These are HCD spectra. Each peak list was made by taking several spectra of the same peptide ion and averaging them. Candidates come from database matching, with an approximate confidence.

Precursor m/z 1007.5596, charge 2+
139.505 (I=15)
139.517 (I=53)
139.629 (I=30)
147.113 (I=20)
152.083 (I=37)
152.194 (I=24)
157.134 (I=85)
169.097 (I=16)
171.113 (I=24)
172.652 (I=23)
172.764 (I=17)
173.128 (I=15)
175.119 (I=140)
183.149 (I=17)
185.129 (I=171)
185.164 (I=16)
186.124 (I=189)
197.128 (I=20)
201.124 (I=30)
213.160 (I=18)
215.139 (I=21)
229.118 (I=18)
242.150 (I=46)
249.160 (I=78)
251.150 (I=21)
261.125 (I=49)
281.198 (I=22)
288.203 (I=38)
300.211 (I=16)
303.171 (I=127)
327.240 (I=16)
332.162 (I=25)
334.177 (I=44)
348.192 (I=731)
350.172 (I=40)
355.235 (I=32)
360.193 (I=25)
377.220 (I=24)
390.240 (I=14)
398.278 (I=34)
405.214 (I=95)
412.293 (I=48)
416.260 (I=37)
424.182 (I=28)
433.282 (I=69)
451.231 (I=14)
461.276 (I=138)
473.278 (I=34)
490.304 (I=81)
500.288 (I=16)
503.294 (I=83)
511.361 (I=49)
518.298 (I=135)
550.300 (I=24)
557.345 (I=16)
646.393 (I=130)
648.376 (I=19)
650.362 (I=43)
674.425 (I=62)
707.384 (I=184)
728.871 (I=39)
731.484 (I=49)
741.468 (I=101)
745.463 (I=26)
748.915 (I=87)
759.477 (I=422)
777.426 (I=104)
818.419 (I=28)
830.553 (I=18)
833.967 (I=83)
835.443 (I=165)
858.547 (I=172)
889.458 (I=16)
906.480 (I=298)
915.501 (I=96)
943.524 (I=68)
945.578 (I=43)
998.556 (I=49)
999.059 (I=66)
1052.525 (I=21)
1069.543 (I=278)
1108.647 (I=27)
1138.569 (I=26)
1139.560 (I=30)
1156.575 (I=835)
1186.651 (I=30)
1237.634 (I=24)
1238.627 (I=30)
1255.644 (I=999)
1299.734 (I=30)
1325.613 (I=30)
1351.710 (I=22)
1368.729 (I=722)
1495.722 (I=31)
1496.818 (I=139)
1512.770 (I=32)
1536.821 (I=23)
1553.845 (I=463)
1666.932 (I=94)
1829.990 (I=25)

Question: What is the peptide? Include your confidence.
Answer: ALYLGKIVSYAQGFSQLR 99%

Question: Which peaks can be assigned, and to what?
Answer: 1255.644: y11, 1156.575: y10, 348.192: b3, 1368.729: y12, 1553.845: y14, 759.477: b7, 906.480: y8, 1069.543: y9, 186.124: int(GK), 707.384: y6, 858.547: b8, 185.129: b2, 835.443: y7, 175.119: y1, 1496.818: y13, 461.276: b4, 518.298: b5, 646.393: b6, 777.426: y14 2+, 741.468: b7-H2O, 915.501: y16 2+, 1666.932: y15, 748.915: y13 2+, 157.134: a2, 503.294: y4, 833.967: y15 2+, 490.304: a5, 433.282: a4, 999.059: parent-H2O 2+ isotope, 998.556: parent-H2O 2+, 731.484: a7, 412.293: int(LGKI), 242.150: int(QL), 334.177: int(YLG), 945.578: b9, 650.362: y5, 350.172: int(VSY), 288.203: y2, 416.260: y3, 398.278: int(GKIV), 1139.560: y10-H2O isotope, 1238.627: y11-NH3, 818.419: y7-NH3, 1108.647: b10, 1138.569: y10-H2O, 1829.990: y16, 332.162: int(VSY-H2O), 1237.634: y11-H2O, 171.113: int(LG), 1536.821: y14-NH3, 1351.710: y12-NH3, 1052.525: y9-NH3, 213.160: int(IV), 830.553: a8, 889.458: y8-NH3, 185.164: int(IV-CO), 500.288: b5-H2O, 390.240: int(LYL)

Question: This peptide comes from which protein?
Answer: 6-phosphogluconate dehydrogenase, decarboxylating (gnd, P00350), residues 324 to 341.

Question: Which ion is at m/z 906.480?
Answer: The m/z 906.480 peak is y8, meaning the last 8 residues (AQGFSQLR), charge 1+.

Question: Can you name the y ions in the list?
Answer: y1, y2, y3, y4, y5, y6, y7, y8, y9, y10, y11, y12, y13, y14, y15 and y16.

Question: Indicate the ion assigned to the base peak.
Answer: m/z 1255.644 is y11: the last 11 residues (VSYAQGFSQLR), charge 1+.